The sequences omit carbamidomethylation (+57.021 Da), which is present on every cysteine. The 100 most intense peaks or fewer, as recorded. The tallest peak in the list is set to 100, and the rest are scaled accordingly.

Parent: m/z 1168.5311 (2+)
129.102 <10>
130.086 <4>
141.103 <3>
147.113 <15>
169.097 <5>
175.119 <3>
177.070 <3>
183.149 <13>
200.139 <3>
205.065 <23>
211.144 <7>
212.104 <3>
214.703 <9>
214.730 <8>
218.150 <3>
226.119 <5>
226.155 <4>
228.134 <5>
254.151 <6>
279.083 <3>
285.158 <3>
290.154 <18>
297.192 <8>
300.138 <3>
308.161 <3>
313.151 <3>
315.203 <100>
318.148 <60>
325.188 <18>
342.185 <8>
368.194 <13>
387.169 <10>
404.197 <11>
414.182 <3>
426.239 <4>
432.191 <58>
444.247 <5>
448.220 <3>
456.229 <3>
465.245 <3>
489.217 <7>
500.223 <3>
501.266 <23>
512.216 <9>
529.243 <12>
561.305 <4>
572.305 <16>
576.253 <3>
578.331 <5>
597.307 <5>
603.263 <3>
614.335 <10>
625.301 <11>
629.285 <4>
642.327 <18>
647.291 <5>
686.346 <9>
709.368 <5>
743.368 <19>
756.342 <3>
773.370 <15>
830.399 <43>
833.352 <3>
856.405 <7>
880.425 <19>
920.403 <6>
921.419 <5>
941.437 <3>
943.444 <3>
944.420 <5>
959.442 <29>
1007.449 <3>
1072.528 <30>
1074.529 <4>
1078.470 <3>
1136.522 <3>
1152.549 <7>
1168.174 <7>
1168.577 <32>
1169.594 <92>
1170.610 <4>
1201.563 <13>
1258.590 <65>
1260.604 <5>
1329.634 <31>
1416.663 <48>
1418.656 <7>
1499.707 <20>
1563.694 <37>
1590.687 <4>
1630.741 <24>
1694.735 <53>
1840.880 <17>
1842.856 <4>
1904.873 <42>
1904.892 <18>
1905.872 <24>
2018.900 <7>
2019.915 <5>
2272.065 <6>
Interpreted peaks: 129.102 [y1-18], 130.086 [y1-17], 141.103 [internal PA-28], 147.113 [y1], 169.097 [internal PA], 177.070 [a2], 183.149 [internal PI-28], 200.139 [y2-18], 205.065 [b2], 211.144 [internal PI], 212.104 [internal NP], 218.150 [y2], 228.134 [internal IN], 254.151 [b3-64], 279.083 [internal MM[Oxidation]], 285.158 [internal GIN], 290.154 [a3], 297.192 [y3-18], 300.138 [b3-18], 315.203 [y3], 318.148 [b3], 325.188 [internal INP], 342.185 [internal PIM], 368.194 [b4-64], 404.197 [a4], 414.182 [b4-18], 426.239 [y4-18], 432.191 [b4], 444.247 [y4], 456.229 [internal NPIM], 465.245 [b5-64], 489.217 [internal PIMM[Oxidation]], 501.266 [y5], 512.216 [b5-17], 529.243 [b5], 572.305 [y6], 576.253 [internal PIMM[Oxidation]S], 578.331 [b6-64], 614.335 [a6], 625.301 [b6-17], 642.327 [b6], 647.291 [internal PIMM[Oxidation]SA], 686.346 [y7], 709.368 [b7-64], 743.368 [y8], 756.342 [b7-17], 773.370 [b7], 830.399 [y9], 856.405 [b8-64], 920.403 [b8], 941.437 [y10-18], 944.420 [y19-17^2+], 959.442 [y10], 1072.528 [y11], 1078.470 [b10], 1201.563 [y12], 1258.590 [y13], 1329.634 [y14], 1416.663 [y15], 1563.694 [y16], 1630.741 [y17-64], 1694.735 [y17], 1840.880 [y19-64], 1904.873 [y19], 1905.872 [y19 iso1], 2018.900 [y20], 2019.915 [y20 iso1]
Candidates: {"M[Oxidation]GINPIMM[Oxidation]SAGELESGNAGEPAK": "almost certain"}
Calculated mass: 2335.0494 Da
Error: -0.8 ppm
Cleavages seen: 21 of 22
Precursor neutral mass: 2335.048 Da
Residues whose order the peaks leave open: M1-G2

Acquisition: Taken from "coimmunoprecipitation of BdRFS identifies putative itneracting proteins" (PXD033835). Sampled organism(s): Brachypodium distachyon. Sample conditions: material: leaf; health: healthy; extract: co-immunoprecipitation eluate, in-gel trypsin digest. Proteins were subjected to digestion with trypsin. The instrument used was Q Exactive HF. Processing: isotope clusters collapsed and converted to charge 1; other peaks left as measured.